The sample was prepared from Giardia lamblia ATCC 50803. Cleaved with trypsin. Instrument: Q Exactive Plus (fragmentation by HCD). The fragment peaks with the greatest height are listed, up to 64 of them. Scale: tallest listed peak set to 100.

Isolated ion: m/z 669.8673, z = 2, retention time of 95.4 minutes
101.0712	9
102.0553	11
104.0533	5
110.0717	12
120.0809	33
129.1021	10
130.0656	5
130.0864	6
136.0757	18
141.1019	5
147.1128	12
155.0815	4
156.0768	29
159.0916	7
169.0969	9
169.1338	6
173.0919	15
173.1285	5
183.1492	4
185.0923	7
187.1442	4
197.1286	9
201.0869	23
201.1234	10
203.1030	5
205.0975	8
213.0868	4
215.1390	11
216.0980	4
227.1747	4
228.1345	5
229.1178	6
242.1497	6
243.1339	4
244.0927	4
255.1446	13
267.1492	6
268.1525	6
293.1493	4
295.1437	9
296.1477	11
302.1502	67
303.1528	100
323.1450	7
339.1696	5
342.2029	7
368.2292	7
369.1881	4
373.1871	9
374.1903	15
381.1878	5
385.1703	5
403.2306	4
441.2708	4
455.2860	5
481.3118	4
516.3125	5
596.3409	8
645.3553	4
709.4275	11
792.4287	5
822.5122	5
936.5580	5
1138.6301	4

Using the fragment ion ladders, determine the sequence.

The precursor sits at m/z 669.8673 with charge 2+, so the neutral mass is 1337.720 Da.

y-ion ladder, read starting at the C-terminus, from H2O plus a proton (19.018):
y1 156.0768: +137.0590 = H
y2 255.1446: +99.0678 = V
y3 368.2292: +113.0846 = L/I
y4 481.3118: +113.0826 = L/I
y5 596.3409: +115.0291 = D
y6 709.4275: +113.0866 = L/I
y7 822.5122: +113.0847 = L/I
y8 936.5580: +114.0458 = N
Last y -> MH+ (whole peptide): 402.17 = a gap that this step does not resolve

That gives <402.17>NLLDLLVH; these steps do not settle the rest. Leu and Ile weigh the same, so both are written L.

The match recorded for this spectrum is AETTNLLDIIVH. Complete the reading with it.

402.17: AETT, 402.175 by calculation
The whole peptide comes to 1337.719 Da, against 1337.720 measured.

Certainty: confident, 99%
Interpreted peaks: Imm-E at 102.0553 | Imm-H at 110.0717 | y1 at 156.0768 | a2 at 173.0919 | b2 at 201.0869 | y2 at 255.1446 | int(LLD) at 342.2029 | y3 at 368.2292 | b4-18 at 385.1703 | int(DIIV) at 441.2708 | int(LLDI) at 455.2860 | y4 at 481.3118 | y5 at 596.3409 | y6 at 709.4275 | y7 at 822.5122 | y8 at 936.5580 | y10 at 1138.6301